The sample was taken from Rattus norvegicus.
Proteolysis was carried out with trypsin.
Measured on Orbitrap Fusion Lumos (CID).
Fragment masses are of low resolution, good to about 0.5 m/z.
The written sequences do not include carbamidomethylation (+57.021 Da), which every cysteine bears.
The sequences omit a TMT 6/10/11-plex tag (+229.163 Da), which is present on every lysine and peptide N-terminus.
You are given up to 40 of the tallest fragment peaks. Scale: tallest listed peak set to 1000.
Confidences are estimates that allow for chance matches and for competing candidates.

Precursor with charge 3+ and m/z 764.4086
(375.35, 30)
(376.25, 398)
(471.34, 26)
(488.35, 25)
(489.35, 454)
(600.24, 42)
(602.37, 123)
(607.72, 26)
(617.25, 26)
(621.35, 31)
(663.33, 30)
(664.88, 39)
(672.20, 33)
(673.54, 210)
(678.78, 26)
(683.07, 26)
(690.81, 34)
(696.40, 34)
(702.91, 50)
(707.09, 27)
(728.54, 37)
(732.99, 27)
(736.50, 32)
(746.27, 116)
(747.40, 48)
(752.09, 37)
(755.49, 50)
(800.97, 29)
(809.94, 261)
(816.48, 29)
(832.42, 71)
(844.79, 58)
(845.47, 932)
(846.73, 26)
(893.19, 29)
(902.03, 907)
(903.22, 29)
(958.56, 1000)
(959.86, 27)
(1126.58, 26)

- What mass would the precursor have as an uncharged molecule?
  The m/z less the proton mass (1.00728), all multiplied by 3, is 2290.204 Da.

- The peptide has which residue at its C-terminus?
  Residue: lysine (K).

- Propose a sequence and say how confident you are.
  AEGISEFYDYDVALIK
Confidence: 99%

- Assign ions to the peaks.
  [(376.25, "y1 +K"), (489.35, "y2 +I"), (602.37, "y3 +L"), (673.54, "y4 +A"), (664.88, "y9^2"), (600.24, "b4"), (816.48, "b6 +SE"), (1126.58, "b8 +FY"), (621.35, "b9^2 +D"), (702.91, "b10^2 +Y"), (809.94, "b12^2 +DV"), (845.47, "b13^2 +A"), (902.03, "b14^2 +L"), (958.56, "b15^2 +I"), (471.34, "y2-H2O"), (755.49, "y5-NH3"), (800.97, "b12-H2O^2")]